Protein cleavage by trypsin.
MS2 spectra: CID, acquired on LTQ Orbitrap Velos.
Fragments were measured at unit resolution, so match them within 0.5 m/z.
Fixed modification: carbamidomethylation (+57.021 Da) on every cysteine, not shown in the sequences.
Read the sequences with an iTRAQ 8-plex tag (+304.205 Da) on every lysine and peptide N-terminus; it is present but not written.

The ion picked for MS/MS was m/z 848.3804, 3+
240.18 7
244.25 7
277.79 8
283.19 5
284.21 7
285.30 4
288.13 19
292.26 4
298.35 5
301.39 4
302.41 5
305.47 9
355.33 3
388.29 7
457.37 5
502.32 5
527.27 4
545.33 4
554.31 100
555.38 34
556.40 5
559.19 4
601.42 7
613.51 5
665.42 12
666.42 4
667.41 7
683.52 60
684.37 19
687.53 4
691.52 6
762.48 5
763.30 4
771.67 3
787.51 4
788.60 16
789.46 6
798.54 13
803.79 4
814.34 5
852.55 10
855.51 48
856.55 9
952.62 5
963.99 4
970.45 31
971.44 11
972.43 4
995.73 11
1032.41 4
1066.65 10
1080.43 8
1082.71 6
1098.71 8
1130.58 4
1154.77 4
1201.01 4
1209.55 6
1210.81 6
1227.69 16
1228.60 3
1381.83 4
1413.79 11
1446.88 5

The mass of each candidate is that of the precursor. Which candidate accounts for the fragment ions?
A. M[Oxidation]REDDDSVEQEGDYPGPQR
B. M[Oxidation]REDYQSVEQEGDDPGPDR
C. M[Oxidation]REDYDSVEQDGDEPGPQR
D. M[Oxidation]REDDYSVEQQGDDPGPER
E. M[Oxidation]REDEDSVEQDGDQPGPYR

The peptide is M[Oxidation]REDYDSVEQDGDEPGPQR (C). The matched b and y ions number 10 for A, 3 for B, 14 for C, 10 for D and 3 for E.

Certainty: 99%
Annotation: 277.79 y5²⁺, 457.37 y4, 554.31 y5, 555.38 y5 M+1, 665.42 y6-H2O, 666.42 y6-H2O M+1, 683.52 y6, 684.37 y6 M+1, 787.51 b10²⁺, 798.54 y7, 852.55 b4, 855.51 y8, 856.55 y8 M+1, 970.45 y9, 971.44 y9 M+1, 995.73 b14²⁺, 1098.71 y10, 1130.58 b6, 1227.69 y11, 1228.60 y11 M+1, 1413.79 y13